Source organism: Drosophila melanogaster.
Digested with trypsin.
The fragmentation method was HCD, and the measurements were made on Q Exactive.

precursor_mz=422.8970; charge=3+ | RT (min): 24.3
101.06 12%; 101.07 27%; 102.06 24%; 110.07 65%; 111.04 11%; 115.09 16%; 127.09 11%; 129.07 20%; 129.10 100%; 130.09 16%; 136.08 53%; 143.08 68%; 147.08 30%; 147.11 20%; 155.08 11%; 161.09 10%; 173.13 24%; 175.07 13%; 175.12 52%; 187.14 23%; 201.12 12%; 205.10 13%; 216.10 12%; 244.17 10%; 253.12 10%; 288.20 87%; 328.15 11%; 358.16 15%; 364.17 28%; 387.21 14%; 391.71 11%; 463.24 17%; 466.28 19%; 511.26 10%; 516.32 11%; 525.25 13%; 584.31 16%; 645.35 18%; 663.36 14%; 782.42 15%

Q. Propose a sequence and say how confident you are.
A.
- VKEQHELDLR - 99%

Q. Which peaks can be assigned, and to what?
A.
101.07	Imm-Q
102.06	Imm-E
110.07	Imm-H
175.12	y1
288.20	y2
358.16	int. ELD
391.71	y6 2+
511.26	y8-H2O 2+
516.32	y4
584.31	y9 2+
645.35	y5
782.42	y6

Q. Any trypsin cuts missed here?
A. n = 1; after K2.

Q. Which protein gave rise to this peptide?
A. FI01414p (Mtr3, Q9VW53), residues 276 to 285.

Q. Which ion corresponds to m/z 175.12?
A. It is y1 at m/z 175.12: the last residue (R), charge 1+.

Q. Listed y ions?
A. y1, y2, y4, y5, y6 and y9.